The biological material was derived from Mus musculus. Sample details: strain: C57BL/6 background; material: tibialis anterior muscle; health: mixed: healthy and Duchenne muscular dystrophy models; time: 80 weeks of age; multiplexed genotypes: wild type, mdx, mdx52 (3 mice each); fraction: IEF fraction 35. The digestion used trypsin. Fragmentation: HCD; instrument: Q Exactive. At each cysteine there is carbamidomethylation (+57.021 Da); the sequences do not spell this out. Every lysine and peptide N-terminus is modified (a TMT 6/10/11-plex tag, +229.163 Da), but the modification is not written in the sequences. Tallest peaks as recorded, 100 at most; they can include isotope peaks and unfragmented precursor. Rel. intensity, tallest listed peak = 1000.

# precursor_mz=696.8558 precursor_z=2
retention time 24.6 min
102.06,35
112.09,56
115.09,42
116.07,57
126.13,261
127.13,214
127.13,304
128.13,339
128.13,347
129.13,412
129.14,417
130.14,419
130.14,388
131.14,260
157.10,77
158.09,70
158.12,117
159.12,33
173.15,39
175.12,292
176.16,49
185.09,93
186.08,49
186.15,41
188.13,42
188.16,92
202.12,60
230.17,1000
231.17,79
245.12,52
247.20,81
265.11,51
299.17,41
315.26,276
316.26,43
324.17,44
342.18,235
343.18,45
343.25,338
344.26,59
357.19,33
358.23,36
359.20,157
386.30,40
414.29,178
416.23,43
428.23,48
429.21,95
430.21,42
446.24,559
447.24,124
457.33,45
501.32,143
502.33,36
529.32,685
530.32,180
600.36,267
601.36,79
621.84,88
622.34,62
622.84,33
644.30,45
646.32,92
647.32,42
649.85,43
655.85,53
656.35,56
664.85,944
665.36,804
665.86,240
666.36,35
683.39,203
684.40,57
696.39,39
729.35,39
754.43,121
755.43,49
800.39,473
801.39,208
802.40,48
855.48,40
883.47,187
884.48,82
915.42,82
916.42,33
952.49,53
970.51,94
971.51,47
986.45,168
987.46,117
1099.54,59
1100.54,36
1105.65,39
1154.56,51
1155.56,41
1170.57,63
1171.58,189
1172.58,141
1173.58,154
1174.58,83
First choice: LADAM(+15.99)AESPSR
Confidence in the match: 99%
Modified residues: oxidation on M5
Explained intensity: 83%
Cleavages seen: 8 of 10
Protein match: BCAS3 microtubule associated cell migration factor (Bcas3, Q8CCN5)
Position in protein: 862-872
Protein's organism: Mus musculus
Precursor neutral mass: 1391.697 Da
Ions assigned: 102.06 -> E immonium, 112.09 -> R-NH3 immonium, 126.13 -> reporter, 127.13 -> reporter, 127.13 -> reporter, 128.13 -> reporter, 128.13 -> reporter, 129.13 -> reporter, 129.14 -> reporter, 130.14 -> reporter, 130.14 -> reporter, 131.14 -> reporter, 158.09 -> y1-NH3, 175.12 -> y1, 230.17 -> tag ion, 231.17 -> tag ion isotope, 245.12 -> y2-NH3, 315.26 -> a1, 316.26 -> a1 isotope, 342.18 -> y3-NH3, 343.18 -> y3-NH3 isotope, 343.25 -> b1, 344.26 -> b1 isotope, 359.20 -> y3, 386.30 -> a2, 414.29 -> b2, 428.23 -> y4-H2O, 429.21 -> y4-NH3, 430.21 -> y4-NH3 isotope, 446.24 -> y4, 447.24 -> y4 isotope, 501.32 -> a3, 502.33 -> a3 isotope, 529.32 -> b3, 530.32 -> b3 isotope, 600.36 -> b4, 601.36 -> b4 isotope, 646.32 -> y6, 647.32 -> y6 isotope, 664.85 -> parent-CH4SO++, 665.36 -> parent-CH4SO++ isotope, 665.86 -> parent-CH4SO++ 2nd isotope, 666.36 -> parent-CH4SO++ 3rd isotope, 683.39 -> b5-CH4SO, 684.40 -> b5-CH4SO isotope, 729.35 -> y7-CH4SO, 754.43 -> b6-CH4SO, 755.43 -> b6-CH4SO isotope, 800.39 -> y8-CH4SO, 801.39 -> y8-CH4SO isotope, 802.40 -> y8-CH4SO 2nd isotope, 883.47 -> b7-CH4SO, 884.48 -> b7-CH4SO isotope, 915.42 -> y9-CH4SO, 916.42 -> y9-CH4SO isotope, 970.51 -> b8-CH4SO, 971.51 -> b8-CH4SO isotope, 986.45 -> y10-CH4SO, 987.46 -> y10-CH4SO isotope